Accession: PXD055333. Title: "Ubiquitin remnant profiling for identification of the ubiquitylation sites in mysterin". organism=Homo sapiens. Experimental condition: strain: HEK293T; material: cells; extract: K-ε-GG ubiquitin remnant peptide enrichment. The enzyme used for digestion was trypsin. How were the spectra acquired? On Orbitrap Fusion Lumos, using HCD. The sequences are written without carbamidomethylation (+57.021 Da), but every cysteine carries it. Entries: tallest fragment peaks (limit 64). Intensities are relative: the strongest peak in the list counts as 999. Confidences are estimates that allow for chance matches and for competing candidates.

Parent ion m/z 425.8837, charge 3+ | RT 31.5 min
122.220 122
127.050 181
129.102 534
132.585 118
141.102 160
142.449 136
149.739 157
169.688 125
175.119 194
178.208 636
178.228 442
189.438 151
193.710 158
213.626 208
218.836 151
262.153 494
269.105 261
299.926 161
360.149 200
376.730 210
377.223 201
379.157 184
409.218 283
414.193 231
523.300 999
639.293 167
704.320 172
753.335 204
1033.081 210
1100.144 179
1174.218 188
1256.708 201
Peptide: HMQK[+114.0429]NPPGPR (0.99)
PTMs: a diglycine remnant of ubiquitin on K4
Chemical formula: C53H86N20O15S
Calculated monoisotopic mass: 1274.6302 Da
Error: -0.7 ppm
Explained intensity: 37%
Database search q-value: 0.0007
From protein: Zinc finger CCCH-type antiviral protein 1 (ZC3HAV1, Q7Z2W4)
Location: 223-232
Organism: Homo sapiens
Explained peaks: 175.119 is y1 | 213.626 is y4²⁺ | 262.153 is y5²⁺ | 269.105 is b2 | 379.157 is b3-H2O | 409.218 is y4-NH3 | 523.300 is y5 | 639.293 is b4 | 753.335 is b5